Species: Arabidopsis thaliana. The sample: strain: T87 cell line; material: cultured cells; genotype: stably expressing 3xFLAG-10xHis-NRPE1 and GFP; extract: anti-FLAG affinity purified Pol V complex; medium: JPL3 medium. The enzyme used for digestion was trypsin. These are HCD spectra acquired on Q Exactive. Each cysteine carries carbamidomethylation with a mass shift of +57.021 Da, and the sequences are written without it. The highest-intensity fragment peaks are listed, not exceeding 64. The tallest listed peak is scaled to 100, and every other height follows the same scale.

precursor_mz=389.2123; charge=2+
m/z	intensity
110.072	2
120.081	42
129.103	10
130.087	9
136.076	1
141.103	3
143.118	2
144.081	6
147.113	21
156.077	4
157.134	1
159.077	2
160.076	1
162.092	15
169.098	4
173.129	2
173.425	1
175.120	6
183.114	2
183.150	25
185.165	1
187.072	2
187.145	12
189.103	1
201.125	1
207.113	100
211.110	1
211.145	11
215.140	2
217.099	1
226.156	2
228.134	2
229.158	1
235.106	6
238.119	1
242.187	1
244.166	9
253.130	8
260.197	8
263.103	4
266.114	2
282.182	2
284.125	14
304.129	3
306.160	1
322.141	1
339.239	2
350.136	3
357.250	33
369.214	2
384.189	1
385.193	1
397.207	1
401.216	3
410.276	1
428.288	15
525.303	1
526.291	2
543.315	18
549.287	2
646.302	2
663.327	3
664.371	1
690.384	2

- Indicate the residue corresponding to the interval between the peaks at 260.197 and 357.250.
  The gap is 97.053, which matches proline (P), residue mass 97.053.

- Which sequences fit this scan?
    SFDAPIK, 99%

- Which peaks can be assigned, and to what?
  imm(F) = 120.081, y1-H2O+ = 129.103, y1-NH3+ = 130.087, int. AP-CO = 141.103, y1+ = 147.113, int. DA-CO = 159.077, int. AP = 169.098, int. PI-CO = 183.150, int. DA = 187.072, a2+ = 207.113, int. PI = 211.145, b2-H2O+ = 217.099, b2+ = 235.106, y2-H2O+ = 242.187, y2+ = 260.197, int. FD = 263.103, int. API = 282.182, int. DAP = 284.125, a3+ = 322.141, y3-H2O+ = 339.239, b3+ = 350.136, y3+ = 357.250, int. DAPI = 397.207, y4-H2O+ = 410.276, y4+ = 428.288, y5-H2O+ = 525.303, y5-NH3+ = 526.291, y5+ = 543.315, y6+ = 690.384

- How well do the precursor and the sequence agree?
  A theoretical m/z of 389.2107 puts the error at +4.1 ppm.